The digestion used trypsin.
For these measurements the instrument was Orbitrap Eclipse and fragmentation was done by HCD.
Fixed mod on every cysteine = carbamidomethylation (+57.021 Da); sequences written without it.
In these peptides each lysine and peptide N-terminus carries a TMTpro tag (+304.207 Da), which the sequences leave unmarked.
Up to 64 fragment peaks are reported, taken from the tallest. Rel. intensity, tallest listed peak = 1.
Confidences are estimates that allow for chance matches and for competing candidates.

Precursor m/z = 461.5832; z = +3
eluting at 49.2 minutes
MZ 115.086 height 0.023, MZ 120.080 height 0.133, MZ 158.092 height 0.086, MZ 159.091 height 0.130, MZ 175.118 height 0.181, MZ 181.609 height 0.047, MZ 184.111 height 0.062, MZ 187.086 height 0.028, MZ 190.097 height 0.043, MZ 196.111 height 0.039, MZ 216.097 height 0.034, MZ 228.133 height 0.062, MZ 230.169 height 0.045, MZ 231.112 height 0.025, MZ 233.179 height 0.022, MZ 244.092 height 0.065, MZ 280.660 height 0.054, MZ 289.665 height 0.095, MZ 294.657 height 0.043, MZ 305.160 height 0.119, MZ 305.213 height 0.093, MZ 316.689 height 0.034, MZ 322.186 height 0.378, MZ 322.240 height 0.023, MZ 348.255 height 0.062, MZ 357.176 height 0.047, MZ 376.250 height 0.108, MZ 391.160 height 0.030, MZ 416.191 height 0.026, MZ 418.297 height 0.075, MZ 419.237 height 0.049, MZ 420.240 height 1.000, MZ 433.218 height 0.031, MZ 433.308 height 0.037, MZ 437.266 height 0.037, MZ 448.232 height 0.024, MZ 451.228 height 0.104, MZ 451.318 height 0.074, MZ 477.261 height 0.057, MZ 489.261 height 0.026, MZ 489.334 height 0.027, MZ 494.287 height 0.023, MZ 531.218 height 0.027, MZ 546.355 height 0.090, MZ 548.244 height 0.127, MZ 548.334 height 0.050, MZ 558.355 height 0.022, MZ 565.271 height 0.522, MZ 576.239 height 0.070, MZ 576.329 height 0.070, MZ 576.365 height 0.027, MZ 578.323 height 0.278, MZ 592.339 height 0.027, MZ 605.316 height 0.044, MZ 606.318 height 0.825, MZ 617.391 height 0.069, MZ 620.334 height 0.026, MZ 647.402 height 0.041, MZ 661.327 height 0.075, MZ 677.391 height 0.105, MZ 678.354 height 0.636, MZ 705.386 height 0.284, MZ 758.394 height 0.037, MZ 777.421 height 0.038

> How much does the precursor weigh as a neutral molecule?
Take the m/z, subtract 1.00728, multiply what remains by 3, and you get 1381.728 Da.

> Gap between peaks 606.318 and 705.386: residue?
Subtraction gives 99.068, which matches the residue mass of valine (V) (99.068).

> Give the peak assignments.
175.118 [y1 +R]; 322.186 [y2 +F]; 451.228 [y3 +E]; 565.271 [y4 +N]; 678.354 [y5 +L]; 777.421 [y6 +V]; 420.240 [b1 +D]; 606.318 [b2 +W]; 705.386 [b3 +V]; 158.092 [y1-NH3]; 305.160 [y2-NH3]; 433.218 [y3-H2O]; 548.244 [y4-NH3]; 661.327 [y5-NH3]; 578.323 [a2]; 677.391 [a3]; 216.097 [internal NE-CO]; 228.133 [internal LN]; 244.092 [internal NE]; 357.176 [internal LNE]; 391.160 [internal NEF]; 120.080 [imm F]; 159.091 [imm W]; 305.213 [tag ion]

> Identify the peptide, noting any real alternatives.
DWVLNEFR, probability 0.99